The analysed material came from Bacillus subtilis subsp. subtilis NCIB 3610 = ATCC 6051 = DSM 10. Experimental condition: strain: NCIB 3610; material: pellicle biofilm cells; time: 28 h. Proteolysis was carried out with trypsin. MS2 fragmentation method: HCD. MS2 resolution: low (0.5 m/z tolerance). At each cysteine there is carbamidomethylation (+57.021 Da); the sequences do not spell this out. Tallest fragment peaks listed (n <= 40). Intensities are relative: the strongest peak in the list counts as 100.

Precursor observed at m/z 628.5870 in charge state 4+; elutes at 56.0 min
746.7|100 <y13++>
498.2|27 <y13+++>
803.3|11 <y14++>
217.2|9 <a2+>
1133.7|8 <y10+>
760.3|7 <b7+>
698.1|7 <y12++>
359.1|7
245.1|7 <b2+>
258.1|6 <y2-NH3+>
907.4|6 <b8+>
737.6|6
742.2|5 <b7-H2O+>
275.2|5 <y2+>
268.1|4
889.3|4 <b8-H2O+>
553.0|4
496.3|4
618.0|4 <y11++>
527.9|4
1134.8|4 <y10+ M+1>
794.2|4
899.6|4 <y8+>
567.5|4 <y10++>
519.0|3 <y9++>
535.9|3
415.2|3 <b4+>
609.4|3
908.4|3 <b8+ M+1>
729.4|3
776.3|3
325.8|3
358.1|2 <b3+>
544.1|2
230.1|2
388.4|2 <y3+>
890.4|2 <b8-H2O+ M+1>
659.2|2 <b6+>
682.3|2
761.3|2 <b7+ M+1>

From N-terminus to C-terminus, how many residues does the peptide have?
Its length is 22 residues.

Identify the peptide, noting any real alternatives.
MLLGEDTFLPCTPHGIVELLKK (prob. 90%)

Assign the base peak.
m/z 746.7 is identified as y13++, representing the last 13 residues (PCTPHGIVELLKK), charge 2+.

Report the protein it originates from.
Bifunctional protein FolD (folD, P54382), residues 130 to 151.